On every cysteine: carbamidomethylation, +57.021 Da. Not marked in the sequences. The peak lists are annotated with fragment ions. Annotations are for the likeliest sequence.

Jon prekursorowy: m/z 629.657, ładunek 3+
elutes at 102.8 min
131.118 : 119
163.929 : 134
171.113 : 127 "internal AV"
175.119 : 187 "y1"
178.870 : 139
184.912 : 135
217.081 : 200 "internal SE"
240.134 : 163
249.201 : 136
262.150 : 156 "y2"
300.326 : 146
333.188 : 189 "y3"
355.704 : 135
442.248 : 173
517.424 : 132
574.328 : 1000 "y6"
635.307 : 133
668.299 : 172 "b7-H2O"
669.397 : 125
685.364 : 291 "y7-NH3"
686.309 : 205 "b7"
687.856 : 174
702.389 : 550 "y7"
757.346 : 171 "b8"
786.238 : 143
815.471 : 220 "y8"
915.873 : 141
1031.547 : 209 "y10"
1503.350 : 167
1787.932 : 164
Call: ASQQEAAAVSELQGALASR
P(correct): 99%
Formula: C77H131N25O30
Calculated mass: 1885.9494 Da
Bond coverage: 9 of 18
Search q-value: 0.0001
Taxon: Sparus aurata
Neutral mass: 1885.949 Da

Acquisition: Derived from Sparus aurata. Liver proteins extracted in urea/thiourea/CHAPS, cleaned up, SP3 digestion with Trypsin/LysC; 500 ng peptides on nanoLC (50 cm C18 EASY-Spray) coupled to Q Exactive, positive-mode DDA top-10 HCD, label-free. Experimental condition: material: liver; trial: overcrowding; time: 54 days. Enzyme: trypsin. Spectrometer: Q Exactive.